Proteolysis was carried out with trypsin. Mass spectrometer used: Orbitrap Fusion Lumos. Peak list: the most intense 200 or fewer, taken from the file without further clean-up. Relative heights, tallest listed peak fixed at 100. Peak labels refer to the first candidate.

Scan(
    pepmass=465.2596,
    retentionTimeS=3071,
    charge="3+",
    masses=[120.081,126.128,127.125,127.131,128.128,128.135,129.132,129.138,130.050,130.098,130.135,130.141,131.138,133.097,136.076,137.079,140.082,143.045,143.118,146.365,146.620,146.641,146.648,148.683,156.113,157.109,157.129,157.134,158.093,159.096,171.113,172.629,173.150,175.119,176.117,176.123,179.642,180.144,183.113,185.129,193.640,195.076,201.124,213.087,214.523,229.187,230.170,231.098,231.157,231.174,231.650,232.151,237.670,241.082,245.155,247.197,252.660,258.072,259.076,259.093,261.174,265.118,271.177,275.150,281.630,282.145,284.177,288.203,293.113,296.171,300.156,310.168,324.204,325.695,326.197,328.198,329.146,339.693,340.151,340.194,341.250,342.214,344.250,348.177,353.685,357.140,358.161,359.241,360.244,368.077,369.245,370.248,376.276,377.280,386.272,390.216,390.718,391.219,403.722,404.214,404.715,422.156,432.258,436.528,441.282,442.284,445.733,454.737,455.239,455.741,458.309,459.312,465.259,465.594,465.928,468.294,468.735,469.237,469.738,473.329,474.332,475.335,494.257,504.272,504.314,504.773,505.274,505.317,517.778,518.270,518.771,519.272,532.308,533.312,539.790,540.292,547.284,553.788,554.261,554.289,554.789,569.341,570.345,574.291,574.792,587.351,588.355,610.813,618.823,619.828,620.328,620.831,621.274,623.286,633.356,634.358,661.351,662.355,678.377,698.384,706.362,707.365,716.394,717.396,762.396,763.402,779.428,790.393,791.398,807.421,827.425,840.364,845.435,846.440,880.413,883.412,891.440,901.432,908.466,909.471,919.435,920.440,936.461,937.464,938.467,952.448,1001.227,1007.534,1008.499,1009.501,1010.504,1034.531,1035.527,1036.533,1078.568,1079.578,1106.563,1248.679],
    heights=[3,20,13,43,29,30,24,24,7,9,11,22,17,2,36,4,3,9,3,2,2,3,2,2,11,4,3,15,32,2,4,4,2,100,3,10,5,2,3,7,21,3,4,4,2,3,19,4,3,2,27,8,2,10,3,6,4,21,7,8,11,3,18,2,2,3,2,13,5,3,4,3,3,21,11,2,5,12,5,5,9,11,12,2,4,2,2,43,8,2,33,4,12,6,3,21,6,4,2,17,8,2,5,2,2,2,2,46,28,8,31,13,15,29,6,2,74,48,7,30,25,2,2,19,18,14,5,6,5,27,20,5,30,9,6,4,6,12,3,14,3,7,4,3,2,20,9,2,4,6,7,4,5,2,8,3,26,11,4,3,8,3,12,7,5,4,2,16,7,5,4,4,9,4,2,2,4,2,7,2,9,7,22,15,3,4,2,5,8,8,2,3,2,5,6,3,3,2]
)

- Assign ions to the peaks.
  {"126.128": "tag reporter", "127.125": "tag reporter", "127.131": "tag reporter", "128.128": "tag reporter", "128.135": "tag reporter", "129.132": "tag reporter", "129.138": "tag reporter", "130.135": "tag reporter", "130.141": "tag reporter", "131.138": "tag reporter", "136.076": "imm. Y", "137.079": "imm. Y isotope", "143.118": "internal VA-CO", "157.109": "y1-H2O", "157.134": "internal AL-CO", "158.093": "y1-NH3", "159.096": "y1-NH3 isotope", "171.113": "internal VA", "175.119": "y1", "176.123": "y1 isotope", "185.129": "internal AL", "193.640": "b1 2+", "230.170": "tag ion", "231.098": "internal EE-CO", "231.174": "tag ion isotope", "241.082": "internal EE-H2O", "259.093": "internal EE", "265.118": "internal YE-CO", "271.177": "y2-NH3", "282.145": "internal EVA-H2O", "288.203": "y2", "293.113": "internal YE", "300.156": "internal EVA", "339.693": "b3 2+", "340.151": "internal EEV-H2O", "340.194": "b3 2+ isotope", "342.214": "y3-NH3", "358.161": "internal EEV", "359.241": "y3", "360.244": "y3 isotope", "386.272": "b1", "404.214": "b4 2+", "404.715": "b4 2+ isotope", "422.156": "internal YEE", "441.282": "y4-NH3", "458.309": "y4", "459.312": "y4 isotope", "465.259": "precursor 3+", "468.735": "b5 2+", "469.237": "b5 2+ isotope", "469.738": "b5 2+ 2nd isotope", "518.270": "b6 2+", "518.771": "b6 2+ isotope", "519.272": "b6 2+ 2nd isotope", "532.308": "b2-NH3", "533.312": "b2-NH3 isotope", "553.788": "b7 2+", "554.289": "b7 2+ isotope", "554.789": "b7 2+ 2nd isotope", "569.341": "y5-H2O", "570.345": "y5-H2O isotope", "587.351": "y5", "588.355": "y5 isotope", "661.351": "b3-NH3", "662.355": "b3-NH3 isotope", "678.377": "b3", "698.384": "y6-H2O", "716.394": "y6", "717.396": "y6 isotope", "779.428": "a4", "790.393": "b4-NH3", "791.398": "b4-NH3 isotope", "807.421": "b4", "827.425": "y7-H2O", "845.435": "y7", "846.440": "y7 isotope", "908.466": "a5", "909.471": "a5 isotope", "919.435": "b5-NH3", "920.440": "b5-NH3 isotope", "936.461": "b5", "937.464": "b5 isotope", "938.467": "b5 2nd isotope", "1008.499": "y8", "1009.501": "y8 isotope", "1010.504": "y8 2nd isotope", "1078.568": "a7", "1079.578": "a7 isotope", "1106.563": "b7"}

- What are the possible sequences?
  (+229.16)-RYEEEVALR 99%

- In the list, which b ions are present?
  b1, b3, b4, b5, b6 and b7.

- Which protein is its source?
  Keratin, type II cuticular 87 (Krt87, Q6IMF0), residues 198 to 206; number of other genes with the same peptide: 1.

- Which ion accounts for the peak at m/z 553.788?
  The peak at m/z 553.788 is assigned to b7 2+, which represents the first 7 residues (RYEEEVA), charge 2+.

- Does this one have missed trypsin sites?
  1 found, after R1.